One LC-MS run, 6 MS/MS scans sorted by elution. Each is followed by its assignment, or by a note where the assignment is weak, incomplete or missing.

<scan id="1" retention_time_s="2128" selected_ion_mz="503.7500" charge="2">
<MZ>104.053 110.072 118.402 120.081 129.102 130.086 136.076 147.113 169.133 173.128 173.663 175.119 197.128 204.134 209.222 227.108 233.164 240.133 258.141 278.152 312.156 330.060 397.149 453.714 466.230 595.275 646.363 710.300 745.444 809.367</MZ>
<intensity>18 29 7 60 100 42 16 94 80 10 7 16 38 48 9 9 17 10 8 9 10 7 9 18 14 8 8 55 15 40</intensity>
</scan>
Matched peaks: no ion series assigned
Best hit: no peptide assigned

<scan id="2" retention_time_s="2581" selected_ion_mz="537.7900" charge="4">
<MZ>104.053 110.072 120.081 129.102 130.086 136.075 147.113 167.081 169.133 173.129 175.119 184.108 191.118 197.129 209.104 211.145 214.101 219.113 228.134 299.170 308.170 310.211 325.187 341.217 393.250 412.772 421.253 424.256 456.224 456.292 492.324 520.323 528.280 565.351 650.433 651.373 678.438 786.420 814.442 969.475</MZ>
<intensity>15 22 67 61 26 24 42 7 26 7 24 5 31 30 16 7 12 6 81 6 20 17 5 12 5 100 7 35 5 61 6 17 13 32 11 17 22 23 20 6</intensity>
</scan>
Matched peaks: no ion series assigned
Best hit: not identified

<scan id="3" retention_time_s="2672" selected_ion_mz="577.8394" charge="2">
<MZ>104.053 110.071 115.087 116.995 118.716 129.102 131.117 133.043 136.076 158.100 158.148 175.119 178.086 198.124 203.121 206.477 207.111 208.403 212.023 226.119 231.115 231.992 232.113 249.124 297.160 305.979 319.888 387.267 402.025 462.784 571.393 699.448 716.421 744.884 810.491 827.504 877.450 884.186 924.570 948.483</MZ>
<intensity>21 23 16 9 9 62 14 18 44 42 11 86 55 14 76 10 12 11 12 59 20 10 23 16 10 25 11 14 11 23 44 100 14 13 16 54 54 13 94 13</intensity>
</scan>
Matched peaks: no ion series assigned
Best hit: no reliable match

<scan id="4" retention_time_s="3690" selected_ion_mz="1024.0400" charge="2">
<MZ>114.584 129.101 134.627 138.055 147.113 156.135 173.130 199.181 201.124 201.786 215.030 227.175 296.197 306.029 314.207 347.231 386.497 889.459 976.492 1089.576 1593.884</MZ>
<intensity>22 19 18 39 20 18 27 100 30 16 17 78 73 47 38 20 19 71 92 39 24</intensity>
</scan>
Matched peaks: no ion series assigned
Best hit: unknown

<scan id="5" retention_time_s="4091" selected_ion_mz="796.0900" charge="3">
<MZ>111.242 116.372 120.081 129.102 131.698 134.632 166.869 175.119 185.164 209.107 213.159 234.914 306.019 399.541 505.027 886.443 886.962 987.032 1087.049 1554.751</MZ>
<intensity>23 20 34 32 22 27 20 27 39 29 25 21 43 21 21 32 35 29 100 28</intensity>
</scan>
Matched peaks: no ion series assigned
Best hit: unknown

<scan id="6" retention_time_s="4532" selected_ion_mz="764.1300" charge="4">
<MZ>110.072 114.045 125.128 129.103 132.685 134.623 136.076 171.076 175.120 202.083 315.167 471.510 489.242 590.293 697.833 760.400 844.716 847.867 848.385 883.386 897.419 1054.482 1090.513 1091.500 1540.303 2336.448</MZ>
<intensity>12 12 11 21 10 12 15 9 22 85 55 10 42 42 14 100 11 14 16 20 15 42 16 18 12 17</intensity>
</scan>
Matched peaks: no ion series assigned
Best hit: unidentified

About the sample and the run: Biological source: Homo sapiens. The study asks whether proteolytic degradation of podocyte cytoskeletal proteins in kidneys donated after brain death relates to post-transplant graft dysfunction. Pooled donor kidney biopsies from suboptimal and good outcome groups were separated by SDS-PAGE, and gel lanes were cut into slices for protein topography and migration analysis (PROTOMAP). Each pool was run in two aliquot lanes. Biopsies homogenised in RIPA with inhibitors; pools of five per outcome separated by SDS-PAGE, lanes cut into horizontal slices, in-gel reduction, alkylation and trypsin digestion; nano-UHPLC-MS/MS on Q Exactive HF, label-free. Experimental condition: run type: fraction series; material: kidney cortex biopsy, pooled; fraction: gel slice 08. Proteins were cut into peptides with trypsin. The data come from Q Exactive HF.